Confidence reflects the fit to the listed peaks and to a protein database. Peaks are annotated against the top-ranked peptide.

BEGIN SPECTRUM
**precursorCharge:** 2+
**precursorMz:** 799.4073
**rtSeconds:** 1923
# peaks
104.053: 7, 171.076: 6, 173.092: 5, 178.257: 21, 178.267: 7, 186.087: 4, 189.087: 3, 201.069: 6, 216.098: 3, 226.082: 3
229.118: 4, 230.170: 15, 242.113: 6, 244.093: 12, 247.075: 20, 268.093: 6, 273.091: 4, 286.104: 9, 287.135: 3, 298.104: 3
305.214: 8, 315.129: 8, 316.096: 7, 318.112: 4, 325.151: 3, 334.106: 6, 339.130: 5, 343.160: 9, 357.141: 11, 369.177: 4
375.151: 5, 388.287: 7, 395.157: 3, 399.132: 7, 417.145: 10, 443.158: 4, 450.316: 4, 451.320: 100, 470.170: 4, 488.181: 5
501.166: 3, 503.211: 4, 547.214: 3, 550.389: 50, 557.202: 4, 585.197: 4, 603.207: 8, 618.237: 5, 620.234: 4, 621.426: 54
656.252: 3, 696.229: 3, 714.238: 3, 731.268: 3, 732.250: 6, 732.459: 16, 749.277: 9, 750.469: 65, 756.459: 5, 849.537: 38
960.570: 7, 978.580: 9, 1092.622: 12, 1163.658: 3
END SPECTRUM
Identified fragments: y1 = 451.320, y2 = 550.389, y3 = 621.426, y4 = 750.469, y5 = 849.537, y6 = 978.580, y7 = 1092.622, y8 = 1163.658, b2 = 247.075, b3 = 334.106, b6 = 620.234, b7 = 749.277, y4-H2O = 732.459, y6-H2O = 960.570, b3-H2O = 316.096, b4-H2O = 417.145, b5-H2O = 488.181, b6-NH3 = 603.207, b7-H2O = 731.268, b7-NH3 = 732.250, int(ST-H2O) = 171.076, int(TA) = 173.092, int(AN) = 186.087, int(ST) = 189.087, int(NE-CO) = 216.098, int(NE-H2O) = 226.082, int(EV) = 229.118, int(NE) = 244.093, int(TAN) = 287.135, int(ANE) = 315.129, int(NEV-H2O) = 325.151, int(NEV) = 343.160, int(DSTA) = 375.151, immonium M = 104.053, tag ion = 305.214
Putative peptide: MDSTANEVEAVK(tmtpro)
ID confidence: firm
Other possibilities: none
Modifications: a TMTpro tag on K12
Elemental formula: C60[13C]7H113N15[15N]2O25S
Calculated monoisotopic mass: 1596.7990 Da
Intensity explained: 75%
Backbone bonds with an ion: 10 of 11
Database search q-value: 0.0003
From protein: Protein disulfide-isomerase (P4hb, P09103)
Residues: 427-438

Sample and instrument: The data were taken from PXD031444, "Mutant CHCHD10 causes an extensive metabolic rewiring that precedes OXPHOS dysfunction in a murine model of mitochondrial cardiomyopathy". Sample organism: Mus musculus. Sample details: material: heart. Digestion protease: trypsin. These are HCD spectra acquired on Orbitrap Fusion Lumos.